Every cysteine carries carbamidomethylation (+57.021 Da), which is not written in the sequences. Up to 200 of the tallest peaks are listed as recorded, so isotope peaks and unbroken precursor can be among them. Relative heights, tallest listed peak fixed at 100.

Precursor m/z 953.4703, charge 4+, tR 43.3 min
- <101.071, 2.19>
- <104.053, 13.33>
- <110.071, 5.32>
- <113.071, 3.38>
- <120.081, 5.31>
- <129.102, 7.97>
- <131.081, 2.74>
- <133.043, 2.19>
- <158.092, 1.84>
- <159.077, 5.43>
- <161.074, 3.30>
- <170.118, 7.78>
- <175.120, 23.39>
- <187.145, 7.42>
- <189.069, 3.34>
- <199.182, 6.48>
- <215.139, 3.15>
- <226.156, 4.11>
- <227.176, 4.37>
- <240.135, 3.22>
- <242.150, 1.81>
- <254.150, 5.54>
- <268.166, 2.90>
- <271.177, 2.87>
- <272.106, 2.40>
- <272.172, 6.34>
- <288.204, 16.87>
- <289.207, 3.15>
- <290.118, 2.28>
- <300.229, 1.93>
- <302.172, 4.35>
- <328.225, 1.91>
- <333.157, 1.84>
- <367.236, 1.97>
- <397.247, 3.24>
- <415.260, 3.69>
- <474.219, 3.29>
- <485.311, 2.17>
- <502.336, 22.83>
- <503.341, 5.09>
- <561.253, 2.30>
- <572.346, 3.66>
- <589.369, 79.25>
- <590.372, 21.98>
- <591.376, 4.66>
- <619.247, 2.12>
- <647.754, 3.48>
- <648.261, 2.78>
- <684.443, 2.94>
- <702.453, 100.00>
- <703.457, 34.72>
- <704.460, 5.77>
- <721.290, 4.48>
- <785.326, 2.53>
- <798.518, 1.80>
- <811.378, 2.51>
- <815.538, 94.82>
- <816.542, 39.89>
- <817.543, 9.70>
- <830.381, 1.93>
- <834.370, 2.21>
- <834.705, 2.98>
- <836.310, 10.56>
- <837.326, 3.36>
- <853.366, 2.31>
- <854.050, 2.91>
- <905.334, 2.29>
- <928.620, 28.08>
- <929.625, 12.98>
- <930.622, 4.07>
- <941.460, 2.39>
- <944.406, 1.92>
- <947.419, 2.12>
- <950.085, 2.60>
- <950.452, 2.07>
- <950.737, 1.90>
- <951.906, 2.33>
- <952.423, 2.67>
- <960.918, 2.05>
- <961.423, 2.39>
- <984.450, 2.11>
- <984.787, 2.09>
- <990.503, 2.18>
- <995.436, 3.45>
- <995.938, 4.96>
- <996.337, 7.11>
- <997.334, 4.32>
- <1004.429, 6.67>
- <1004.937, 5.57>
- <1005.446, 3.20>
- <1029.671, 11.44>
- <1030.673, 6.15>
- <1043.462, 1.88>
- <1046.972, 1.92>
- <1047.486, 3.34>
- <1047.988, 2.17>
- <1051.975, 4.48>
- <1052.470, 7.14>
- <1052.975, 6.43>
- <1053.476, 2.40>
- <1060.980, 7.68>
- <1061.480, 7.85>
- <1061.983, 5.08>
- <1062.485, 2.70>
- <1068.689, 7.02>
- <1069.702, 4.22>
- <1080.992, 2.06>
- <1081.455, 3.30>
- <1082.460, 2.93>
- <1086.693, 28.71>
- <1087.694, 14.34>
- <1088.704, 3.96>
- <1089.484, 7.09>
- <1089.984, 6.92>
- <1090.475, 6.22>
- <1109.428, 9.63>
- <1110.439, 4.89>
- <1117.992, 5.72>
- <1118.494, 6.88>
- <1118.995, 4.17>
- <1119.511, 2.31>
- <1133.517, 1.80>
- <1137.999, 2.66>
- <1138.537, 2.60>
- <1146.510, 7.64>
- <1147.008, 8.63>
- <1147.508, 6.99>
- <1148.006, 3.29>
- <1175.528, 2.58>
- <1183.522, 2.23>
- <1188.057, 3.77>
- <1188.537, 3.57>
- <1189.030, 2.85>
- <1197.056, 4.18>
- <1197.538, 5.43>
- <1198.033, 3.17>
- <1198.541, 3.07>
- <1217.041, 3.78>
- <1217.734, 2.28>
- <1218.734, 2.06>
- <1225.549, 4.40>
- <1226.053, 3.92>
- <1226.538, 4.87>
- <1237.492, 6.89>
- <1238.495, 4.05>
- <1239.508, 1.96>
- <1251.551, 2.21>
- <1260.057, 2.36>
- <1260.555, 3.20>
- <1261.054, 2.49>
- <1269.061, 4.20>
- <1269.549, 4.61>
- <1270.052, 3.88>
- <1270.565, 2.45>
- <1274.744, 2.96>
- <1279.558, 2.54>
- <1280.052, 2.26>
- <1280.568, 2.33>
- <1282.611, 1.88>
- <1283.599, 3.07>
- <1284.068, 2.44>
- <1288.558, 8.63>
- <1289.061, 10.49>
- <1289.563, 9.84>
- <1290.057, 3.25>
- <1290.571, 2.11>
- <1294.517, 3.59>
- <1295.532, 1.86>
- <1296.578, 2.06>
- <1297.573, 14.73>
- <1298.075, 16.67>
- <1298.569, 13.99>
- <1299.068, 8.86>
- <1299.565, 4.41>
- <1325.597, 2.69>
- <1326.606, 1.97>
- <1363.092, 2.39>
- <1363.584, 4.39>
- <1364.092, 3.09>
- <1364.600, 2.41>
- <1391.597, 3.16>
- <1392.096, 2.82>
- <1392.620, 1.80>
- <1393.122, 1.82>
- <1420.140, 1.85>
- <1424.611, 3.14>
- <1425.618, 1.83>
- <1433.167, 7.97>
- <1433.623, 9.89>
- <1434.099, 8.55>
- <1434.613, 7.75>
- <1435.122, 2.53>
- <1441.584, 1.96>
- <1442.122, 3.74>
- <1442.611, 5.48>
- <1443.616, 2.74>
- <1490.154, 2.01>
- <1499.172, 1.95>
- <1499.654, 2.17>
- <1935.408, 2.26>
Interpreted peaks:
702.453,y5
815.538,y6
589.369,y4
816.542,y6+i
703.457,y5+i
1086.693,y9
928.620,y7
175.120,y1
502.336,y3
590.372,y4+i
288.204,y2
1298.075,b25²⁺+i
1297.573,b25²⁺
1087.694,y9+i
1298.569,b25²⁺+2i
104.053,M immonium
929.625,y7+i
1029.671,y8
836.310,b7
1289.061,b25-H2O²⁺+i
1433.623,b28-NH3²⁺
1289.563,b25-H2O²⁺+2i
817.543,y6+2i
1109.428,b9
1299.068,b25²⁺+3i
1147.008,b21²⁺+i
1288.558,b25-H2O²⁺
1061.480,b18²⁺+i
1060.980,b18²⁺
1146.510,b21²⁺
187.145,internal-LT-CO
1052.470,b18-NH3²⁺
996.337,b8
1089.484,b19²⁺
1068.689,y9-H2O
1147.508,b21²⁺+2i
1089.984,b19²⁺+i
1237.492,b10
1118.494,b20²⁺+i
1004.429,b17²⁺
199.182,internal-LL-CO
1052.975,b18-NH3²⁺+i
1030.673,y8+i
704.460,y5+2i
1117.992,b20²⁺
1004.937,b17²⁺+i
159.077,internal-GT
110.071,H immonium
120.081,F immonium
503.341,y3+i
1061.983,b18²⁺+2i
995.938,b17-H2O²⁺+i
1110.439,b9+i
591.376,y4+2i
721.290,b6
1051.975,b18-H2O²⁺
1225.549,b23²⁺
1363.584,b26²⁺+i
227.176,internal-LL
302.172,internal-SK[+86.0368]
997.334,b8+i
1269.061,b24²⁺
1118.995,b20²⁺+2i
930.622,y7+2i
1238.495,b10+i
1088.704,y9+2i
1226.053,b23²⁺+i
1217.041,b23-NH3²⁺
1442.122,b28²⁺
572.346,y4-NH3
1294.517,b11
1188.537,b22-NH3²⁺
647.754,b11²⁺
995.436,b17-H2O²⁺
189.069,internal-GM
161.074,internal-GM-CO
474.219,b4
1148.006,b21²⁺+3i
1290.057,b25-H2O²⁺+3i
240.135,b2-H2O
1005.446,b17²⁺+2i
1260.555,b24-H2O²⁺+i
1391.597,b27²⁺
289.207,y2+i
215.139,internal-LT
1364.092,b26²⁺+2i
1274.744,y11
684.443,y5-H2O
271.177,y2-NH3
1189.030,b22-NH3²⁺+i
1392.096,b27²⁺+i
648.261,b11²⁺+i
131.081,internal-GT-CO
1062.485,b18²⁺+3i
1137.999,b21-NH3²⁺
785.326,b13²⁺
1261.054,b24-H2O²⁺+2i
1364.600,b26²⁺+3i
1053.476,b18-NH3²⁺+2i
272.106,internal-MGT-H2O
961.423,b16²⁺+i
1363.092,b26²⁺
1260.057,b24-H2O²⁺
561.253,b5
290.118,internal-MGT
1217.734,y10
101.071,Q immonium
133.043,C(cam) immonium
485.311,y3-NH3
619.247,b10²⁺
1218.734,y10+i
960.918,b16²⁺
1490.154,b29-NH3²⁺
1239.508,b10+2i
1441.584,b12
300.229,internal-K[+86.0368]I-CO
328.225,internal-K[+86.0368]I
1295.532,b11+i
158.092,y1-NH3
333.157,internal-QGF
242.150,internal-LQ
798.518,y6-NH3
Top hit: KESESCDCLQGFQLTHSLGGGTGSGMGTLLISK[+86.0368]IR - very likely, 90%
Molecular formula: C159H264N46O56S3
Monoisotopic mass: 3809.8386 Da
Mass error: +3.5 ppm
Bond coverage: 28 of 34
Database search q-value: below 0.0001
Observed mass: 3809.852 Da

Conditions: The specimen is from Mus musculus. The proteins were cleaved with trypsin. Acquired on Q Exactive Plus with HCD.